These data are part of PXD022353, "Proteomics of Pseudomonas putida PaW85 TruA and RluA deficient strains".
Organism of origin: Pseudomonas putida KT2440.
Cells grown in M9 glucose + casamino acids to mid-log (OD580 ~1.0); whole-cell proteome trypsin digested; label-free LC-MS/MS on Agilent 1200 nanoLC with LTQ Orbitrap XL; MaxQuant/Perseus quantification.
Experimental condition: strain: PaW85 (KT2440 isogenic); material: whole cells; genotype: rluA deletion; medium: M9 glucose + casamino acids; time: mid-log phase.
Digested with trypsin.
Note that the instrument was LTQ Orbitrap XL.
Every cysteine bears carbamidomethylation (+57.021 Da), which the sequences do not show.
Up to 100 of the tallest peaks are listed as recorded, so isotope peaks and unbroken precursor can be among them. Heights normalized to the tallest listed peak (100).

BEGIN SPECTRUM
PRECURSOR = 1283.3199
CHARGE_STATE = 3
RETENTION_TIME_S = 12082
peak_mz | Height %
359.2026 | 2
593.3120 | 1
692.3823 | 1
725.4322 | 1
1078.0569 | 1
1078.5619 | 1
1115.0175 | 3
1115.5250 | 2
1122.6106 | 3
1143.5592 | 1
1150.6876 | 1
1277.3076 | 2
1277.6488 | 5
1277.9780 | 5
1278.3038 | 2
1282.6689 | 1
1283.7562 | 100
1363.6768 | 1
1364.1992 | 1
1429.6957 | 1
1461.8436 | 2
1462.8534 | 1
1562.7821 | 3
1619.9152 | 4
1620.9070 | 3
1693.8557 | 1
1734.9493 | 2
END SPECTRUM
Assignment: HGNKGVVSVIMPVEDMPHDAN[Deamidated]GTPVDVVLNPLGVPSR [high]
Mods: deamidation on N21 | Calculated mass: 3846.9397 Da | Backbone bonds with an ion: 11 of 36 | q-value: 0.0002 | Organism: Pseudomonas putida
Ion assignments: y3 359.2026; y7 725.4322; y11 1150.6876; y14 1461.8436; y16 1619.9152; y17 1734.9493; y21++ 1078.0569; y22++ 1143.5592; y26++ 1363.6768; b6 593.3120; b7 692.3823; b11 1122.6106; b15 1562.7821; b16 1693.8557; b21++ 1115.0175; parent-H2O+++ 1277.3076; y21++ M+1 1078.5619; b21++ M+1 1115.5250; parent-H2O+++ M+1 1277.6488; parent-H2O+++ M+2 1277.9780; parent-H2O+++ M+3 1278.3038; y14 M+1 1462.8534; y16 M+1 1620.9070